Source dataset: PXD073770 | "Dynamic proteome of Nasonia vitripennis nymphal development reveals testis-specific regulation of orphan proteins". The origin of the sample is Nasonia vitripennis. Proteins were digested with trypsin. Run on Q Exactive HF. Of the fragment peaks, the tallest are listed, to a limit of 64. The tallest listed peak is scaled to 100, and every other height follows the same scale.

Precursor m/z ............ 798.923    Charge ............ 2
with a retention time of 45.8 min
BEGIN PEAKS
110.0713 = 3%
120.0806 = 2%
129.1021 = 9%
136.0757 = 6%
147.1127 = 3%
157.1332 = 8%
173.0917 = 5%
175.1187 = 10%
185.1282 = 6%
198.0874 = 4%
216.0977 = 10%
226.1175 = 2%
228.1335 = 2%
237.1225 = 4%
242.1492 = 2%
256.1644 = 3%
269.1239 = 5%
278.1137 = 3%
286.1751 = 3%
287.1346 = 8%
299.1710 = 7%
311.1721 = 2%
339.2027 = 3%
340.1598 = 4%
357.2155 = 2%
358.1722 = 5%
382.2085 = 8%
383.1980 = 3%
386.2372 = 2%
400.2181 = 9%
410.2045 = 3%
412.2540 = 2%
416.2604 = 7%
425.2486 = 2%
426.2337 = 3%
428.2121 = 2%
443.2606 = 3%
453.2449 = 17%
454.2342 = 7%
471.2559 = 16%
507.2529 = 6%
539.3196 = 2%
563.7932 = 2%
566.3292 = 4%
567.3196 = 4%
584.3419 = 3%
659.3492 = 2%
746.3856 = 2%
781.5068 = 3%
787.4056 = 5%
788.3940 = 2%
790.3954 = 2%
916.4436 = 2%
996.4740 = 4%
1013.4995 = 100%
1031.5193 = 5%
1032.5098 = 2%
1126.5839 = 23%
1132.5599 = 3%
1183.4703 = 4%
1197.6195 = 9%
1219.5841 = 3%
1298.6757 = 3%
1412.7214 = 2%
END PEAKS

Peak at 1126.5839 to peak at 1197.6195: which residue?
The interval measures 71.0356 and matches alanine (A), residue mass 71.0371.

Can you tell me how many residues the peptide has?
14 residues long.

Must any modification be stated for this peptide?
No modification to report.

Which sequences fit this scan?
AINTALPEQQDQLR
Chance of being right: 99%

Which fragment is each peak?
157.1332: a2; 173.0917: TA internal; 175.1187: y1; 185.1282: b2; 198.0874: NT-H2O internal; 216.0977: NT internal; 228.1335: IN internal; 242.1492: QL internal; 269.1239: NTA-H2O internal; 286.1751: TAL internal; 287.1346: NTA internal; 299.1710: b3; 382.2085: b4-H2O; 400.2181: b4; 416.2604: y3; 443.2606: a5; 453.2449: b5-H2O; 471.2559: b5; 507.2529: y8^2; 563.7932: y9^2; 566.3292: b6-H2O; 584.3419: b6; 659.3492: y5; 787.4056: y6; 916.4436: y7; 996.4740: y8-NH3; 1013.4995: y8; 1126.5839: y9; 1197.6195: y10; 1298.6757: y11; 1412.7214: y12

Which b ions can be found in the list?
b2, b3, b4, b5 and b6.

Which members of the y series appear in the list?
y1, y3, y5, y6, y7, y8, y9, y10, y11 and y12.